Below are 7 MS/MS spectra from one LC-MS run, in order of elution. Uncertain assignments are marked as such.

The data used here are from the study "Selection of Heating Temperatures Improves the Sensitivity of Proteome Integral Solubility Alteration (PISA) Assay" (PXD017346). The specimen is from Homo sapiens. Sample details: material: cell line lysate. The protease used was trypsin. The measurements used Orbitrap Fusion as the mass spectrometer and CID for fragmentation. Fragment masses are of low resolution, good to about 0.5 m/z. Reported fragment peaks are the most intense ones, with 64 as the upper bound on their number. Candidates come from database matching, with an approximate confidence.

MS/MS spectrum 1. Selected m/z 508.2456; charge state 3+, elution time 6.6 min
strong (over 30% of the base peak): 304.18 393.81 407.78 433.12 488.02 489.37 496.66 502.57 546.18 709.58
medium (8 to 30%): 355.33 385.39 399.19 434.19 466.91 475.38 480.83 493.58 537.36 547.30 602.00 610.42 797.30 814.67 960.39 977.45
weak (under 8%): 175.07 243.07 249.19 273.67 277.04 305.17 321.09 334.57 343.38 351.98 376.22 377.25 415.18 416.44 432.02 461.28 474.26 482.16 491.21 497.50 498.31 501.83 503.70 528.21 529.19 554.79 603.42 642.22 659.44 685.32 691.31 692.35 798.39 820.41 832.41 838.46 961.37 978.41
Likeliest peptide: [TMT6plex]-EDQT[Dehydrated]EYLEER
Reliability: 0.80
Close rivals: [TMT6plex]-EDQTE[Dehydrated]YLEER (confidence 0.05)
The peaks do not settle the modification site.
Annotation for the first candidate:
175.07: y1
273.67: y4^2+
304.18: y2
355.33: y5^2+
407.78: b5^2+
415.18: y3-18
433.12: y3
434.19: y3 iso1
461.28: y7^2+
474.26: b2
489.37: b6^2+
502.57: precursor-18^3+
528.21: y4-18
529.19: y4-18 iso1
546.18: y4
547.30: y4 iso1
610.42: b8^2+
691.31: y5-18
692.35: y5-18 iso1
709.58: y5
820.41: y6-18
838.46: y6
960.39: b6-17
961.37: b6-17 iso1
977.45: b6
978.41: b6 iso1

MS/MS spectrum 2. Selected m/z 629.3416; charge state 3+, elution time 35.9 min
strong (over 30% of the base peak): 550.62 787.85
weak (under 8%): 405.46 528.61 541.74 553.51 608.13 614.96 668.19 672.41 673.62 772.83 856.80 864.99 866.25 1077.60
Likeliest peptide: [TMT6plex]-LTVEDPVTVEYITR + a sodium ion in place of a proton (+21.982 Da) (site open)
Reliability: 0.40
Annotation:
608.13: y10^2+
856.80: b13^2+
1077.60: y9

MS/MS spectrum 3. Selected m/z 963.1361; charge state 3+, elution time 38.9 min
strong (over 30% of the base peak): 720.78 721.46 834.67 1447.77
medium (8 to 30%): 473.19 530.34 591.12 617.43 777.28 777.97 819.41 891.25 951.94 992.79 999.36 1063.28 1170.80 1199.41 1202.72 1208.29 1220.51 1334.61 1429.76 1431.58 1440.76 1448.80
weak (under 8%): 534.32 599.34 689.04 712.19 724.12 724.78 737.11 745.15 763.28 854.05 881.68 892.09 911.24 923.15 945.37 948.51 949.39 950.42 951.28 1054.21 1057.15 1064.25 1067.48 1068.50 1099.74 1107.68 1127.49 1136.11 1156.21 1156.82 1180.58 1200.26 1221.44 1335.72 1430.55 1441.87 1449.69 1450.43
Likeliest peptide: C[Carbamidomethyl]ELSSSVQTDINLPYLTM[Oxidation]DSSGPK[TMT6plex]
Reliability: 0.99
Annotation:
473.19: b4-17 or y2
530.34: y3
534.32: y8^2+
591.12: y9^2+
599.34: y4-18
617.43: y4
720.78: y11^2+
763.28: b7
777.28: y12^2+
819.41: y6
834.67: y13^2+
891.25: y14^2+ or b8
999.36: y16^2+
1063.28: y17^2+
1067.48: y8
1068.50: y8 iso1
1136.11: b20^2+
1156.21: y19^2+
1170.80: b21-18^2+
1180.58: y9
1208.29: b22^2+
1220.51: b11
1334.61: b12
1335.72: b12 iso1
1429.76: b13-18
1440.76: y11
1441.87: y11 iso1
1447.77: b13
1448.80: b13 iso1

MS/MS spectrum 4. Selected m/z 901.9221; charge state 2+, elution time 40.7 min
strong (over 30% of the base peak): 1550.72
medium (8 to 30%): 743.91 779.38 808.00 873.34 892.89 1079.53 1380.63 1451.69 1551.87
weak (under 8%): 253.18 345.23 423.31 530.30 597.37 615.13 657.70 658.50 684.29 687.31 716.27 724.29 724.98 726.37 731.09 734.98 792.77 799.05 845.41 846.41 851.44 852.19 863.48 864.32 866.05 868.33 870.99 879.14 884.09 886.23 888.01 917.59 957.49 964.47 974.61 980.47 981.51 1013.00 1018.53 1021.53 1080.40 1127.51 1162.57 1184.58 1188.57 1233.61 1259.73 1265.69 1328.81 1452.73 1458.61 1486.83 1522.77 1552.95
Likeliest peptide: [TMT6plex]-DGQWFTDWDAVPH
Reliability: 0.99
Annotation:
253.18: y2
345.23: b1
423.31: y4
530.30: b3
716.27: b4
724.29: y6
845.41: b5-18
846.41: b5-17
863.48: b5
864.32: b5 iso1
892.89: precursor-18^2+
964.47: b6
1079.53: b7
1080.40: b7 iso1
1265.69: b8
1380.63: b9
1451.69: b10
1452.73: b10 iso1
1458.61: y12
1522.77: a11
1550.72: b11
1551.87: b11 iso1

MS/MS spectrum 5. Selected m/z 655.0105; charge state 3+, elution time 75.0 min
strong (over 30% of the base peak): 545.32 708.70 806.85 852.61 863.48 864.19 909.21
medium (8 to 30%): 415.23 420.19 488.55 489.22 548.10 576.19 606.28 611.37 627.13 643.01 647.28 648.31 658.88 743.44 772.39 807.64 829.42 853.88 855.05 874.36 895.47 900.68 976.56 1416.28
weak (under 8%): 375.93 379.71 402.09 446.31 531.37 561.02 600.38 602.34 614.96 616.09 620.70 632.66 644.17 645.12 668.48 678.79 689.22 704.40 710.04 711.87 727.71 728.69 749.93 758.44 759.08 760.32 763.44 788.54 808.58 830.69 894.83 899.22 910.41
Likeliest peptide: [TMT6plex]-GDLENAFLNLVQC[Carbamidomethyl]IQ
Reliability: 0.90
Annotation:
415.23: b6^2+
420.19: y3
488.55: b7^2+
545.32: b8^2+
548.10: y4
602.34: b9^2+
647.28: y5
658.88: b10^2+
708.70: b11^2+
743.44: y6-17
758.44: b5
760.32: y6
763.44: b12-18^2+
772.39: b12^2+
829.42: b6
852.61: b13^2+
874.36: y7
909.21: b14^2+
976.56: b7

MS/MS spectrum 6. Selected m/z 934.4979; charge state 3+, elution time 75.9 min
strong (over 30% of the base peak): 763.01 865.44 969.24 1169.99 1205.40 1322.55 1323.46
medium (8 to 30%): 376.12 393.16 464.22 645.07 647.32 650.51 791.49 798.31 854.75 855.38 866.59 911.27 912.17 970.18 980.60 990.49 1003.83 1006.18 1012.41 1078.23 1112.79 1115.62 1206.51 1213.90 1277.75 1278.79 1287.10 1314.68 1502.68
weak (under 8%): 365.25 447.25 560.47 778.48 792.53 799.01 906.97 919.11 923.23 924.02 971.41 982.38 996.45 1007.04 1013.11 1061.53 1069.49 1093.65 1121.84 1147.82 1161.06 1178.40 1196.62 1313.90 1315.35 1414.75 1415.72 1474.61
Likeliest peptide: [TMT6plex]-YAPTEAQLNAVDALIDSMSLAK[TMT6plex] with a sodium ion in place of a proton (+21.982 Da); the site is not settled
Reliability: 0.90
Annotation:
365.25: a1
376.12: y1
393.16: b1
447.25: y2
464.22: b2
560.47: y3
647.32: y4
763.01: b12^2+
778.48: y5
791.49: b5
792.53: b5 iso1
798.31: b13^2+
855.38: b14^2+
865.44: y6
866.59: y6 iso1
911.27: b15^2+
969.24: b16^2+
980.60: y7
990.49: b7
1006.18: y17^2+
1012.41: b17^2+
1061.53: y18-18^2+
1078.23: b18^2+
1093.65: y8
1112.79: b19-18^2+ or y19-17^2+
1169.99: y20^2+
1178.40: b20^2+
1205.40: y21^2+
1213.90: b21^2+
1277.75: y10
1414.75: y11
1415.72: y11 iso1

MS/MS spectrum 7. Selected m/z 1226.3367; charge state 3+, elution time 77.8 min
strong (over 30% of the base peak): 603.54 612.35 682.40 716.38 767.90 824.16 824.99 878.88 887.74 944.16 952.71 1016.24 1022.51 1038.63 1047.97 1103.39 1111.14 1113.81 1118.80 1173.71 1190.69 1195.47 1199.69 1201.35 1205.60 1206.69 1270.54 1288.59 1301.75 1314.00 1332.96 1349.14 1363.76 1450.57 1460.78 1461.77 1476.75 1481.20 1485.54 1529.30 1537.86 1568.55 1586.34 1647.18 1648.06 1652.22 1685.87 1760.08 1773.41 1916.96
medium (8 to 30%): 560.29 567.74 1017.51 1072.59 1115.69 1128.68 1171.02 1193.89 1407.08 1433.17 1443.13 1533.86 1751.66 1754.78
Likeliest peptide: [TMT6plex]-HYLDQLNHILGILGSPSQEDLNC[Carbamidomethyl]IINLK[TMT6plex] selected as M+1
Reliability: 0.45
Annotation:
603.54: y3
682.40: b9^2+
716.38: y4
824.16: b12^2+
952.71: b15^2+
1113.81: b7
1363.76: b9
1460.78: y10
1461.77: y10 iso1
1476.75: b10
1481.20: b24^2+
1533.86: b11
1760.08: b13
1916.96: y15